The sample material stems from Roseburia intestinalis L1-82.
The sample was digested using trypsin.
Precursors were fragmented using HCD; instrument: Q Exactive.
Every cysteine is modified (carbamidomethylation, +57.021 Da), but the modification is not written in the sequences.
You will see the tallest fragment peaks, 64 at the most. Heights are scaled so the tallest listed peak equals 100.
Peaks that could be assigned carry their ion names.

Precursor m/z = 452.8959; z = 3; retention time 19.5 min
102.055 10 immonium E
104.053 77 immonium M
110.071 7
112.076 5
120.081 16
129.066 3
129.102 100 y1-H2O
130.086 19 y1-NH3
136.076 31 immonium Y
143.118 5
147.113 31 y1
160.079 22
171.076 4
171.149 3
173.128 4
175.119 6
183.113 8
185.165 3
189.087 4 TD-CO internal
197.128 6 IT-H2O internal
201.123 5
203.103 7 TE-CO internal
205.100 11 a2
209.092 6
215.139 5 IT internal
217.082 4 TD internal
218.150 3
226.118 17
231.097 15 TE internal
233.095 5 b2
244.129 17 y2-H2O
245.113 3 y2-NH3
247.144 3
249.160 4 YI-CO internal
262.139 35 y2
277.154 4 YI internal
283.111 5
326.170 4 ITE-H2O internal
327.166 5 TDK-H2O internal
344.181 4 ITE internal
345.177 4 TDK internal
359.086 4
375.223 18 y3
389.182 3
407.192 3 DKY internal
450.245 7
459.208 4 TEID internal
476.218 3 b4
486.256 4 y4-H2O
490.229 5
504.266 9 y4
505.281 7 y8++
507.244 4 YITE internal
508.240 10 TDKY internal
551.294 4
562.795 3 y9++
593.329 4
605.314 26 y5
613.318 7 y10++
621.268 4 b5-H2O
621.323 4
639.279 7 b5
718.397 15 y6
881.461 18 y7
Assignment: MTDKYITEIDK
Match confidence: 99%
Formula: C59H97N13O21S; Calculated monoisotopic mass: 1355.6643 Da; Mass error: +1.2 ppm; Bonds covered: 10 of 10; Source protein: Ribosome-recycling factor (frr, C7GFX6); Protein's organism: Roseburia intestinalis; Residues the ladder does not order: none